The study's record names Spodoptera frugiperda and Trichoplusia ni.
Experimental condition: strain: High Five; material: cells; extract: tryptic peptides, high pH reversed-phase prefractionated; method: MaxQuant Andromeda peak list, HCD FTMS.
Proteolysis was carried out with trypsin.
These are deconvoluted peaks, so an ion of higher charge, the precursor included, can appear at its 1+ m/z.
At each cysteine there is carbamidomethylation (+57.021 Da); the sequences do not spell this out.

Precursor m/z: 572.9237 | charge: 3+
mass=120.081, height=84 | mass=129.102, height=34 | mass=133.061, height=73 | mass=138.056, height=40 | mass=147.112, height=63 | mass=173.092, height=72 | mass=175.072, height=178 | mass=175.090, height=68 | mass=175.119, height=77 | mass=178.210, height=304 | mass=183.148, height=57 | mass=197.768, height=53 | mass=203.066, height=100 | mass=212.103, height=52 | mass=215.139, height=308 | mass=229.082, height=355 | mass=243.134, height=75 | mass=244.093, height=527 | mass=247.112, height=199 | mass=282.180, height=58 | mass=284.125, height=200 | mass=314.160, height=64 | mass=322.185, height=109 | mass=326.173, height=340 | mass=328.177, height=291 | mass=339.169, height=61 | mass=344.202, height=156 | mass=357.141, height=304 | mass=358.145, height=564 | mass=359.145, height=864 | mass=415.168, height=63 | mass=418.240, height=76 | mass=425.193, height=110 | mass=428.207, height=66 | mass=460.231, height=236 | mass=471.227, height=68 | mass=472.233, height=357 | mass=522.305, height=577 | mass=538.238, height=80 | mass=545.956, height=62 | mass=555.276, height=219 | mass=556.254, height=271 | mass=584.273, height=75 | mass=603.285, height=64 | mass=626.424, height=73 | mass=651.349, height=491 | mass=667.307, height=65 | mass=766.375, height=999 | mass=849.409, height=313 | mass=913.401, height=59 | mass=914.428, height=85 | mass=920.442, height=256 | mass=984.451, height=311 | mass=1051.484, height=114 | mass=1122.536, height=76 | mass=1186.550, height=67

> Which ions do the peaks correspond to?
y(6) at 766.375, y(4) at 522.305, y(5) at 651.349, y(5)^2 at 326.173, y(7)-CH4SO at 849.409, y(8) at 984.451, y(8)-CH4SO at 920.442, b(3)-H2O at 284.125, a(2) at 175.072, y(9)-CH4SO at 1051.484, y(2) at 322.185, b(2) at 203.066, immonium F at 120.081, y(1) at 175.119, y(3)-NH3 at 418.240, b(6)-H2O at 584.273, y(7) at 913.401

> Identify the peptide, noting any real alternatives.
DSVQTAMAM[Oxidation]DESLFR
Confidence: 98%